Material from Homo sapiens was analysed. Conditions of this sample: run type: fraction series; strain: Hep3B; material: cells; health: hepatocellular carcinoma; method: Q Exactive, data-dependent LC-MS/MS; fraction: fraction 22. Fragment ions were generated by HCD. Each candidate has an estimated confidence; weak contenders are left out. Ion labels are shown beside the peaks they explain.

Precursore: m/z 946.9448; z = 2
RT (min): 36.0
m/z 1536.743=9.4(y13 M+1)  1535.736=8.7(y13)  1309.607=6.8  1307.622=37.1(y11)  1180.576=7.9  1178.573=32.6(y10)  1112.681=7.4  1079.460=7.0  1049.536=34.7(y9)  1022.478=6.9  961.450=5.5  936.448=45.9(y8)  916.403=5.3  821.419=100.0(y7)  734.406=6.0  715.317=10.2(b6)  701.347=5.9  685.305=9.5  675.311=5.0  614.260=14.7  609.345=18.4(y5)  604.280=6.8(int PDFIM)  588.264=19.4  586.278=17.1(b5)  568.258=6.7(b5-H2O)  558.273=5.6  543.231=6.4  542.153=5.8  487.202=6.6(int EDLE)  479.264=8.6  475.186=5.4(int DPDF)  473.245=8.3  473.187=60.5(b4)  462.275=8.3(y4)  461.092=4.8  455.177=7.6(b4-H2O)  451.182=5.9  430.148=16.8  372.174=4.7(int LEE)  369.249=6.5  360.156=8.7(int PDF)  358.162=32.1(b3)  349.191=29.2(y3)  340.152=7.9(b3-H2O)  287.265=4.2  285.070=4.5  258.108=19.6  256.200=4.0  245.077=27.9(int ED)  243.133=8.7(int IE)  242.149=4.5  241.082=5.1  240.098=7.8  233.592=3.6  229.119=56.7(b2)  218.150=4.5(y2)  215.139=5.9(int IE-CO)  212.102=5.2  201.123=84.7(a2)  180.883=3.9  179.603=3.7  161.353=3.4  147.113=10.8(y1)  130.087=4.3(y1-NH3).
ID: DIEDLEELDPDFIMAK, 99%
Chemical formula: C83H129N17O31S; Monoisotopic mass: 1891.8761 Da; Error: -0.6 ppm; Explained intensity: 74%; Source protein: Eukaryotic translation initiation factor 3 subunit A (EIF3A, Q14152); Position in protein: 657-672; Protein's organism: Homo sapiens; Precursor neutral mass: 1891.875 Da; Stretches of unproven order: D1-I2, P10-D11